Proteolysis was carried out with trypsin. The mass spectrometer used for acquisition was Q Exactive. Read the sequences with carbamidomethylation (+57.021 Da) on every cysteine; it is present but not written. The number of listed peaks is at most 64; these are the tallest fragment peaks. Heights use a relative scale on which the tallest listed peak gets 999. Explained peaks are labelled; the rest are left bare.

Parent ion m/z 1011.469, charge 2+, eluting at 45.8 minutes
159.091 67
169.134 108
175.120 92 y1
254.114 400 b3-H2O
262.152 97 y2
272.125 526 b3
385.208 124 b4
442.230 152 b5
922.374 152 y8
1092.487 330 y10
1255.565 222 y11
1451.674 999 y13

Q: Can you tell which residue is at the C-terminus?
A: The residue is arginine (R).

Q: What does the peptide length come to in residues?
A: It contains 19 residues.

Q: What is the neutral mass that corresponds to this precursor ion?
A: Mass (neutral) 2020.923 Da, computed as (m/z − 1.00728) × 2.

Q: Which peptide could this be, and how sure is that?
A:
- (ac)-ATGLGEPVYGLSEEEGESR (0.99)

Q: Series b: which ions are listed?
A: b3, b4 and b5.

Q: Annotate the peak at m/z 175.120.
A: The peak at m/z 175.120 belongs to y1, i.e. the last residue (R), charge 1+.